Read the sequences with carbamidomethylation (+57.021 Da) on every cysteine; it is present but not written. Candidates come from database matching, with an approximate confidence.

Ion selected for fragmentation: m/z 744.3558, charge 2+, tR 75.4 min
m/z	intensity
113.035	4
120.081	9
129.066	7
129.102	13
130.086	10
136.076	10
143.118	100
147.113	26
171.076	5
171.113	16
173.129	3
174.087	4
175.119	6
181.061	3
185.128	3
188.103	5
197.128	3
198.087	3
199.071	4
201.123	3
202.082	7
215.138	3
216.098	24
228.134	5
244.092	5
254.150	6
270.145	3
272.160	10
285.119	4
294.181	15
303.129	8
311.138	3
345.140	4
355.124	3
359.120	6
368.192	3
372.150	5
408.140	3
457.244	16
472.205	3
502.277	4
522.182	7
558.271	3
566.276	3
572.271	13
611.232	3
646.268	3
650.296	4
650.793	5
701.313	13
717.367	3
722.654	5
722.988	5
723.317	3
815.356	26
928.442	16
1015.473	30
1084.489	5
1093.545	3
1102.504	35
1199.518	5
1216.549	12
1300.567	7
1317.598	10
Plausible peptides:
1. GITNSSLNEDYFK (prob. 99%)
PTMs: none; Error: +2.1 ppm; Intensity explained: 87%; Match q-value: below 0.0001; Order not fixed by the main ion series: G1-I2
Fragment assignments: 120.081 [imm(F)] | 129.102 [y1-18] | 130.086 [y1-17] | 136.076 [imm(Y)] | 143.118 [a2] | 147.113 [y1] | 171.113 [b2] | 173.129 [int(SL-28)] | 174.087 [int(NS-28)] | 188.103 [int(TN-28)] | 197.128 [int(IT-18)] | 198.087 [int(TN-18)] | 201.123 [int(SL)] | 202.082 [int(NS)] | 215.138 [int(IT)] | 216.098 [int(TN)] | 228.134 [int(LN)] | 244.092 [int(NE)] | 254.150 [b3-18] | 272.160 [b3] | 285.119 [int(TNS-18)] | 294.181 [y2] | 303.129 [int(TNS)] | 311.138 [int(YF)] | 359.120 [int(NED)] | 368.192 [b4-18] | 408.140 [int(EDY)] | 457.244 [y3] | 472.205 [int(LNED)] | 522.182 [int(NEDY)] | 572.271 [y4] | 650.296 [y11-18^2+] | 650.793 [y11-17^2+] | 701.313 [y5] | 815.356 [y6] | 928.442 [y7] | 1015.473 [y8] | 1084.489 [y9-18] | 1102.504 [y9] | 1199.518 [y10-17] | 1216.549 [y10] | 1300.567 [y11-17] | 1317.598 [y11]

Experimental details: The study asks how loss of mitochondrial tRNA and ribosomal protein genes has reshaped the mitochondrial translation machinery, by comparing proteomes of purified mitochondria, purified chloroplasts and total leaf tissue across flowering plants with different mitochondrial gene content. Two biological replicates were taken per species and sample type. This subset holds the Arabidopsis thaliana purified chloroplast replicates. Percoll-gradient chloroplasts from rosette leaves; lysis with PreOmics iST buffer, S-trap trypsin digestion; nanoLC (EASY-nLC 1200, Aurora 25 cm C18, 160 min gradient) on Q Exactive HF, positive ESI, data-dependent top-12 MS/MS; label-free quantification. Sample details: organism: Arabidopsis thaliana; strain: Col-0; material: purified chloroplasts from rosette leaves; time: about 9 weeks after sowing; medium: potting mix, short day (10 h light); extract: PreOmics iST lysis, S-trap tryptic digest. The peptides come from proteins digested with trypsin. Peptides were fragmented with HCD and the spectra were recorded on Q Exactive HF.